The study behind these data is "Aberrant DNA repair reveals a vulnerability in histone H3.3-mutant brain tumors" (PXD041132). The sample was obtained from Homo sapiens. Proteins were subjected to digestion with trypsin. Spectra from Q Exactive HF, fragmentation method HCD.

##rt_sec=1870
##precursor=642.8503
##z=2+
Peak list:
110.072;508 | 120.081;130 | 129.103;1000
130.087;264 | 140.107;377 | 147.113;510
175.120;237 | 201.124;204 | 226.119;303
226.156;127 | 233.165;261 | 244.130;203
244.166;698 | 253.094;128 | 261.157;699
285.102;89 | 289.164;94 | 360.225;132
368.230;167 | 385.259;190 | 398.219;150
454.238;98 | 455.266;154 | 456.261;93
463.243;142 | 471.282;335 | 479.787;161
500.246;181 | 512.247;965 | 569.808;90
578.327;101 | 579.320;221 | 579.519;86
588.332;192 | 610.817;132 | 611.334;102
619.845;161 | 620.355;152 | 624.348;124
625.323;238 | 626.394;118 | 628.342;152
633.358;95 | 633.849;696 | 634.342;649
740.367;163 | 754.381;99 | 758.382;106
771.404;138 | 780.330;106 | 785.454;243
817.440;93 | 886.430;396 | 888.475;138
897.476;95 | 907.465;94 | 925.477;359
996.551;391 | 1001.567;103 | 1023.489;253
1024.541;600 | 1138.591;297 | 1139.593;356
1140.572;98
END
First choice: EVDRPGSK(prop)VNK
Match confidence: fairly confident, 90%
PTMs: propionylation on K8 | Elemental formula: C54H93N17O19 | Theoretical neutral mass: 1283.6834 Da | Mass error: +2.1 ppm | Backbone bonds with an ion: 6 of 10 | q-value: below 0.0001 | Source protein: Large ribosomal subunit protein uL3 (RPL3, P39023) | Position in protein: 59-69 | Organism: Homo sapiens | Observed mass: 1283.686 Da | Residues whose order the peaks leave open: V2-D3, P5-K8
Fragment matches: [(129.103, "y1-H2O"), (261.157, "y2"), (633.849, "prec-H2O²⁺"), (634.342, "prec-NH3²⁺"), (1024.541, "b9"), (147.113, "y1"), (996.551, "a9"), (925.477, "b8"), (1139.593, "b10 M+1"), (471.282, "y8²⁺"), (1138.591, "b10"), (130.087, "y1-NH3"), (785.454, "y7"), (201.124, "a2"), (244.130, "y2-NH3"), (500.246, "b4"), (398.219, "RPGS internal"), (463.243, "b8²⁺"), (360.225, "y3"), (578.327, "y10²⁺"), (454.238, "b8-H2O²⁺"), (897.476, "a8"), (907.465, "b8-H2O")]